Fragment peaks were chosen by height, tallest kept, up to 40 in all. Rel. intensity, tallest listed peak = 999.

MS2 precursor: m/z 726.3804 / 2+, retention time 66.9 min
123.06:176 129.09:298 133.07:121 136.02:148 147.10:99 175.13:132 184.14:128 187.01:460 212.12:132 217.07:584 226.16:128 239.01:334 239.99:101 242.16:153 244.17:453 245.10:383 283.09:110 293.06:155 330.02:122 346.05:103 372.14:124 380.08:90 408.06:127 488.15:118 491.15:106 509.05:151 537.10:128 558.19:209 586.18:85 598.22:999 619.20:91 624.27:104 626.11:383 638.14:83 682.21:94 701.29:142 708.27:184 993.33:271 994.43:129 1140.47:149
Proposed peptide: DVPFYESELKPK, almost certain
Error: +8.2 ppm; Explained intensity: 31%; Backbone bonds with an ion: 7 of 11; Protein match: Uncharacterized protein ORF68 (ORF68, F1D190); Location: 272-283; Observed mass: 1450.746 Da
What each peak is:
123.06 176 unknown
129.09 298 y1-H2O
133.07 121 unknown
136.02 148 imm(Y)
147.10 99 y1
175.13 132 unknown
184.14 128 unknown
187.01 460 a2
212.12 132 unknown
217.07 584 unknown
226.16 128 y2-H2O
239.01 334 unknown
239.99 101 unknown
242.16 153 unknown
244.17 453 y2
245.10 383 unknown
283.09 110 unknown
293.06 155 unknown
330.02 122 unknown
346.05 103 unknown
372.14 124 y3
380.08 90 unknown
408.06 127 unknown
488.15 118 unknown
491.15 106 unknown
509.05 151 unknown
537.10 128 unknown
558.19 209 unknown
586.18 85 unknown
598.22 999 unknown
619.20 91 y10++
624.27 104 unknown
626.11 383 unknown
638.14 83 unknown
682.21 94 unknown
701.29 142 y6
708.27 184 unknown
993.33 271 y8
994.43 129 y8 isotope
1140.47 149 y9

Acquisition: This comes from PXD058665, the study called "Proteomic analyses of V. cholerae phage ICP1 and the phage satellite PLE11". The study's record names Vibrio cholerae O1 biovar El Tor str. N16961 and Vibrio phage ICP1_2006_E. Sample conditions: strain: ICP1_2006_Dha_E deltaCRISPR deltacas2-3; material: purified ICP1 virions; genotype: PLE-negative host; treatment: infection with ICP1_2006_Dha_E deltaCRISPR deltacas2-3 at MOI 2.5. The digest was prepared with trypsin. The instrument was Orbitrap Fusion Lumos, and the fragmentation method was HCD. Low-resolution MS/MS; allow 0.5 m/z on fragment masses.